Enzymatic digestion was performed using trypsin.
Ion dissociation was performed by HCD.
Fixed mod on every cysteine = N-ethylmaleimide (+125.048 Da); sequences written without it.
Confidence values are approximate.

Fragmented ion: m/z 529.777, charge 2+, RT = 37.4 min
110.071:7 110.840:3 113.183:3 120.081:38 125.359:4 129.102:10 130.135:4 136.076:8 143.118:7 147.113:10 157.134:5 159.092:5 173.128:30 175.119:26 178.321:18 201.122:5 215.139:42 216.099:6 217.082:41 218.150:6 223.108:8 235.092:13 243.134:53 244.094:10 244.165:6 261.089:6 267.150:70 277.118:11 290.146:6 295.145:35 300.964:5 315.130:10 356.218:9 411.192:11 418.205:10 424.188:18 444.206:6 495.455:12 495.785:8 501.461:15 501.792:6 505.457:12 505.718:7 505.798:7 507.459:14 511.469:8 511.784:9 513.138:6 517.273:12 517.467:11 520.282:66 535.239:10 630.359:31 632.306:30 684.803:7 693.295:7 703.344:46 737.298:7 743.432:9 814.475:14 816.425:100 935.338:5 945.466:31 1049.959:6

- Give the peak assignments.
  175.119 [y1 +R], 290.146 [y2 +D], 517.273 [y4 +QV], 632.306 [y5 +D], 703.344 [y6 +A], 816.425 [y7 +L], 945.466 [y8 +E], 243.134 [b2 +IE], 356.218 [b3 +L], 215.139 [a2], 315.130 [internal-ADQ]

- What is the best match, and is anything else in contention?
  1) IELADQVDR	confident